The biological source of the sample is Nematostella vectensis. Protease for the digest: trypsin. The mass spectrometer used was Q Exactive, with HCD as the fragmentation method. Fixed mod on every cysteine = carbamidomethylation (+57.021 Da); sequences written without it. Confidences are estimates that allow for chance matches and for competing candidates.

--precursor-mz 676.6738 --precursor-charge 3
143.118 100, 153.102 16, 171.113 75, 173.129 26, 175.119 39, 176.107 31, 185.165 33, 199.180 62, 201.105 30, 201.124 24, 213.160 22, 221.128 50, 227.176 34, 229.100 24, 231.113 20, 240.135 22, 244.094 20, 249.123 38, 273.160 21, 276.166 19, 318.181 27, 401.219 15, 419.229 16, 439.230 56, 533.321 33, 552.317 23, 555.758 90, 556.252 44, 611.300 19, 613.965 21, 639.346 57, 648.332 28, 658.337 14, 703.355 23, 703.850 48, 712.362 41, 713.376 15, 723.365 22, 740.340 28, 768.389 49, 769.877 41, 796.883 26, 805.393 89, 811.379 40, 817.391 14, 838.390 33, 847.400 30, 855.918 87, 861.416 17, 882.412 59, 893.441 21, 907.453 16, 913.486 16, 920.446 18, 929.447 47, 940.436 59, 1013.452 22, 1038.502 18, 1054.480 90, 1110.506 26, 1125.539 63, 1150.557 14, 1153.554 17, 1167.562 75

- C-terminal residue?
  Arginine, written R.

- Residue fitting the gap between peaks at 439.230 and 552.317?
  The gap equals 113.087 and corresponds to leucine or isoleucine (L/I), which has a residue mass of 113.084.

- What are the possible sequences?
  GLFTADQKLNGDESIYTR (prob. 99%)

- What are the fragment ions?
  {"a2": 143.118, "b2-H2O": 153.102, "b2": 171.113, "internal-SI-CO": 173.129, "y1": 175.119, "internal-SI": 201.124, "internal-FT-CO": 221.128, "internal-FT-H2O": 231.113, "internal-DQ": 244.094, "internal-FT": 249.123, "y2": 276.166, "b3": 318.181, "b4-H2O": 401.219, "b4": 419.229, "y3": 439.230, "y4": 552.317, "y5": 639.346, "y11^2": 648.332, "y12-H2O^2": 703.355, "y12-NH3^2": 703.850, "y12^2": 712.362, "y6": 768.389, "y13^2": 769.877, "y14-NH3^2": 796.883, "y14^2": 805.393, "y15-NH3^2": 847.400, "y15^2": 855.918, "y16-H2O^2": 920.446, "y16^2": 929.447, "y8": 940.436, "y9": 1054.480, "y10": 1167.562}

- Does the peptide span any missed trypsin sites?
  Missed sites: 1, after K8.

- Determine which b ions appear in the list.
  b2, b3 and b4.

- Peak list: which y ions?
  y1, y2, y3, y4, y5, y6, y8, y9, y10, y11, y12, y13, y14, y15 and y16.